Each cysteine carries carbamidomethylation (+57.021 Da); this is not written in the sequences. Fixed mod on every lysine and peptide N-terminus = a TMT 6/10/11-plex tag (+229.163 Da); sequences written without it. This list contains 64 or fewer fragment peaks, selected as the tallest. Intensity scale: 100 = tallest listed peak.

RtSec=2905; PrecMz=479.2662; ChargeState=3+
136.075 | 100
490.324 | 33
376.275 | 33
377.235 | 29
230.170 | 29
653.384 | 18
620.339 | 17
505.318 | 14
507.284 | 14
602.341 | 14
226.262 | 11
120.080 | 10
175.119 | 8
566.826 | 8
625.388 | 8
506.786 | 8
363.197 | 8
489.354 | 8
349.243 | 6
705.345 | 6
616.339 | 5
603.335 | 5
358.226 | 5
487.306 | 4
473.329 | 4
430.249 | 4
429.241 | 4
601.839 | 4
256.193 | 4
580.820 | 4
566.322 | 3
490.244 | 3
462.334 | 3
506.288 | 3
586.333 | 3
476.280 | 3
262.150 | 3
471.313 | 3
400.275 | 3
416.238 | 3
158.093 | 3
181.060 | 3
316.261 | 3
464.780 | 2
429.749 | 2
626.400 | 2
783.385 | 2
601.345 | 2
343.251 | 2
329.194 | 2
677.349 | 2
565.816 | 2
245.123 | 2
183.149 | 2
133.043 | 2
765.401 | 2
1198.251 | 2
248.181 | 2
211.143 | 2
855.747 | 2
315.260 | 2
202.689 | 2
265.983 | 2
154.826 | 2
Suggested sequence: FLYYDEK
Match confidence: 0.98
Modifications: only the fixed ones
Formula: C64[13C]8H104N10[15N]2O18
Precursor error: -2.3 ppm
Explained intensity: 63%
Bonds covered: 6 of 6
Protein's organism: Homo sapiens
Order taken from the database: none
Peak identities: immonium F = 120.08, immonium Y = 136.08, whole tag = 230.17, a1 = 349.24, y1 = 376.28, b1 = 377.24, a2 = 462.33, y2-H2O = 487.31, b2 = 490.32, y2 = 505.32, y3-H2O = 602.34, y3 = 620.34, a3 = 625.39, b3 = 653.38, y4-H2O = 765.40

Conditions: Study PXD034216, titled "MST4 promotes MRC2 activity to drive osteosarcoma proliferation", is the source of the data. Taxonomy: Homo sapiens. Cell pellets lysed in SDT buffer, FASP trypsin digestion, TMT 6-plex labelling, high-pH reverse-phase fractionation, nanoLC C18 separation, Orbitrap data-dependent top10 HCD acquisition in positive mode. Sample conditions: strain: SaOS-2; material: osteosarcoma cells; tmt mix: MST4 overexpression and empty vector control, three replicates each. The peptides result from digestion with trypsin. Spectra were acquired by HCD fragmentation; the instrument was Orbitrap Fusion.